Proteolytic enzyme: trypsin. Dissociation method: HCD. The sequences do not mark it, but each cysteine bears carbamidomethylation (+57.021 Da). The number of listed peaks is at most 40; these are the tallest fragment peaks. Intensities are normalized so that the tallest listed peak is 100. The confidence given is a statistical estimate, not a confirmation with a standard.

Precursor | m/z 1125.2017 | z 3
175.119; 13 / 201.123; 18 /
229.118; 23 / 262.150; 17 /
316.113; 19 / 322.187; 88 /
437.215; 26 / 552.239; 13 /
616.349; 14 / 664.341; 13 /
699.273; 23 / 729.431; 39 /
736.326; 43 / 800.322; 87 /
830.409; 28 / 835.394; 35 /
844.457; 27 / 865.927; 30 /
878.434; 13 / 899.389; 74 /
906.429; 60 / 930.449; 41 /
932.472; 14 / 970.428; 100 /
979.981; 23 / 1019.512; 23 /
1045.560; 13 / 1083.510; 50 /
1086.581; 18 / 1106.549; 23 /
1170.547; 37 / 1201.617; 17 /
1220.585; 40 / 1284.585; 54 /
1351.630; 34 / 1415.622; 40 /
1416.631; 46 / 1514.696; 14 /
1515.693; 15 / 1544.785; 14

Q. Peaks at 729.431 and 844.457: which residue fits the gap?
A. The gap comes to 115.026. The residue that fits is aspartate (D), residue mass 115.027.

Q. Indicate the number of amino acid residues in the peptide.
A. 29 residues.

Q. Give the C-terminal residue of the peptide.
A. Arginine, written R.

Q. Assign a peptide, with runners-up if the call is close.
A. KKMDLIDLEDETIDAEVMNSLAVTM[Oxidation]DDFR
Match confidence: very high

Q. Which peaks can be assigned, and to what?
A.
| m/z | ion |
|---|---|
| 175.12 | y_1 |
| 322.19 | y_2 |
| 437.22 | y_3 |
| 552.24 | y_4 |
| 699.27 | y_5 |
| 800.32 | y_6 |
| 899.39 | y_7 |
| 970.43 | y_8 |
| 1083.51 | y_9 |
| 1170.55 | y_10 |
| 1284.59 | y_11 |
| 1415.62 | y_12 |
| 1514.70 | y_13 |
| 616.35 | b_5 |
| 729.43 | b_6 |
| 844.46 | b_7 |
| 1086.58 | b_9 |
| 1201.62 | b_10 |
| 1544.79 | b_13 |
| 830.41 | b_14 2+ |
| 865.93 | b_15 2+ |
| 930.45 | b_16 2+ |
| 979.98 | b_17 2+ |
| 736.33 | y_6-CH4SO |
| 835.39 | y_7-CH4SO |
| 906.43 | y_8-CH4SO |
| 1019.51 | y_9-CH4SO |
| 1106.55 | y_10-CH4SO |
| 1220.59 | y_11-CH4SO |
| 1351.63 | y_12-CH4SO |
| 201.12 | internal SL |
| 229.12 | internal DL |
| 316.11 | internal DAE |
| 1416.63 | y_12 M+1 |
| 1515.69 | y_13 M+1 |

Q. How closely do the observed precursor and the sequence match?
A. Calculated m/z 1125.1998 implies an error of +1.7 ppm.

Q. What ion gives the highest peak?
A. You are looking at y_8 at m/z 970.428, which corresponds to the last 8 residues (AVTMDDFR), charge 1+.